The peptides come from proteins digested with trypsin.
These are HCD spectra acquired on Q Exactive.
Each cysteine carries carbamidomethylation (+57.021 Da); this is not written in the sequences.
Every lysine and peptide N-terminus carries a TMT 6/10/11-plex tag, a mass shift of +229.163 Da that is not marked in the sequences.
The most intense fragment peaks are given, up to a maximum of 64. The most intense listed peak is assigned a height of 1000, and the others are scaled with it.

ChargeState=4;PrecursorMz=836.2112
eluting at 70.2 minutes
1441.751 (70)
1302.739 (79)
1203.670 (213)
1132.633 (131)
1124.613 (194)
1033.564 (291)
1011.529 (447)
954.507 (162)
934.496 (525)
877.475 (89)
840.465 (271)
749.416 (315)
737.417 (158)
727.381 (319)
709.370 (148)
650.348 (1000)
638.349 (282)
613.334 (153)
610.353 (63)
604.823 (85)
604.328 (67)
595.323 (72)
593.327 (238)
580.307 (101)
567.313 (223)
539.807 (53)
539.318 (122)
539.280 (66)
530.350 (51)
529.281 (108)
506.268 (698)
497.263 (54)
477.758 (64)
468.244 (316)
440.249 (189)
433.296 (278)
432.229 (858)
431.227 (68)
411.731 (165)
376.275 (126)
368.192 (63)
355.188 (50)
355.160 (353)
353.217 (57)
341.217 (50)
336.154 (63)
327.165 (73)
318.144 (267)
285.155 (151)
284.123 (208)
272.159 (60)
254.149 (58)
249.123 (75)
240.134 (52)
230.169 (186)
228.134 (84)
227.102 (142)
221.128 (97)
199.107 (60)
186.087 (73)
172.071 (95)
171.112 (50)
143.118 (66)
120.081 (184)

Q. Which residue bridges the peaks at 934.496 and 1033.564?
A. The spacing of 99.068 matches valine (V), whose residue mass is 99.068.

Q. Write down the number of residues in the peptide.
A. Residues: 29.

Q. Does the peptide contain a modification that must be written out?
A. Modifications to report: none.

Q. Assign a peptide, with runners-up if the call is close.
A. SDPPTLNGITFSIPEGALVAVVGQVGCGK
Estimated confidence: 99%

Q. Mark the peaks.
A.
650.35	y4
432.23	b2
934.50	y7
1011.53	b8
355.16	PEGA internal
727.38	b5
468.24	PEGAL internal
749.42	y5
1033.56	y8
433.30	y2
840.47	b6
318.14	TFS-H2O internal
593.33	y3
567.31	PEGALV internal
1203.67	y10
284.12	PEG internal
1124.61	b9
230.17	intact tag
120.08	Imm-F
954.51	b7
285.16	LNG internal
709.37	b5-H2O
227.10	PE internal
1132.63	y9
376.28	y1
529.28	b3
580.31	PPTLNG internal
221.13	TF-CO internal
172.07	NG internal
877.48	y6
228.13	LN internal
1302.74	y11
249.12	TF internal
186.09	GQ internal
1441.75	b12-H2O
143.12	GI-CO internal
336.15	TFS internal
272.16	GIT internal
199.11	PT internal
254.15	GIT-H2O internal
341.22	GALV internal
171.11	GI internal

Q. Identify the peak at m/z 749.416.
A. That's y5 at m/z 749.416, in other words the last 5 residues (VGCGK), charge 1+.

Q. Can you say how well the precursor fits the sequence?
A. Computed m/z 836.2099, giving +1.5 ppm error.